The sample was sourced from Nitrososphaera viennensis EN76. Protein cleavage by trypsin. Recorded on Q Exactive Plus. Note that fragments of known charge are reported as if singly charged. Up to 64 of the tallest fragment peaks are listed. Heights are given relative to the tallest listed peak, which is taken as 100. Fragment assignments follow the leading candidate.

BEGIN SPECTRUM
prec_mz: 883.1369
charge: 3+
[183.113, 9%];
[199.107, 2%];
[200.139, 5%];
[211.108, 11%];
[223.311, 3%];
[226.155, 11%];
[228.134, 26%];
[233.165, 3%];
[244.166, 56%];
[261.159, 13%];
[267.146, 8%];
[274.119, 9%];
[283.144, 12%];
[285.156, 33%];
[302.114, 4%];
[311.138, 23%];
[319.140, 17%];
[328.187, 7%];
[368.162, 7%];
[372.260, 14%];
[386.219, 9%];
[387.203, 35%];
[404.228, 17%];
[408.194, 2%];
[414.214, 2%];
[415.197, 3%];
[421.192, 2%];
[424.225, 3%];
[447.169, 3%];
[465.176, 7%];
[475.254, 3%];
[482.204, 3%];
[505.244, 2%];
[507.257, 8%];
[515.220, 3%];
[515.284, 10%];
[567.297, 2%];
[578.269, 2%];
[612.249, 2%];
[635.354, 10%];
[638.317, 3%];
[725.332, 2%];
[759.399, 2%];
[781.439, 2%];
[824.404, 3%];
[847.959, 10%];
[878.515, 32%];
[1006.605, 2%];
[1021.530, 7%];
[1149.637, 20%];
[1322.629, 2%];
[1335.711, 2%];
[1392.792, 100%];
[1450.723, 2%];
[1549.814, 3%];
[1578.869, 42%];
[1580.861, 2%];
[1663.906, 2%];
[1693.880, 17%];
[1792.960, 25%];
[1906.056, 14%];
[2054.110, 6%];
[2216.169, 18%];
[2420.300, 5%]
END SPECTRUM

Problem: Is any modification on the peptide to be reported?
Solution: The answer is no.

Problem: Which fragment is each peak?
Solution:
m/z 244.166: y2+
m/z 372.260: y3+
m/z 878.515: y7+
m/z 1006.605: y8+
m/z 1392.792: y12+
m/z 1578.869: y13+
m/z 1693.880: y14+
m/z 1792.960: y15+
m/z 1906.056: y16+
m/z 2216.169: y18+
m/z 228.134: b2+
m/z 285.156: b3+
m/z 226.155: y2-H2O+
m/z 211.108: b2-NH3+
m/z 267.146: b3-H2O+
m/z 414.214: b4-H2O+
m/z 415.197: b4-NH3+
m/z 725.332: b6-NH3+
m/z 200.139: a2+
m/z 199.107: int(PT)
m/z 233.165: int(FI-CO)
m/z 261.159: int(FI)
m/z 274.119: int(DW-CO)
m/z 283.144: int(FY-CO)
m/z 302.114: int(DW)
m/z 311.138: int(FY)
m/z 319.140: int(NGF)
m/z 328.187: int(IVD)
m/z 368.162: int(GFY)
m/z 408.194: int(PFY)
m/z 424.225: int(YFI)
m/z 475.254: int(FIVD)
m/z 482.204: int(NGFY)
m/z 507.257: int(PFYV)
m/z 515.284: int(PTSTK)
m/z 635.354: int(PFYVK)

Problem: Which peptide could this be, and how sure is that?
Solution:
1. LNGFYFIVDWPTSTKPFYVKPK | 0.99

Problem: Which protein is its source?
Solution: Aspartate--tRNA(Asp/Asn) ligase (aspS2, A0A060HJF1), residues 367 to 388.

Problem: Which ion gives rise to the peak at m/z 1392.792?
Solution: The signal at m/z 1392.792 is annotated y12+: the last 12 residues (PTSTKPFYVKPK), charge 1+.

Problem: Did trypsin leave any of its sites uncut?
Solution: No site was missed.

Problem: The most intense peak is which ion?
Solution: Assignment for m/z 1392.792: y12+, i.e. the last 12 residues (PTSTKPFYVKPK), charge 1+.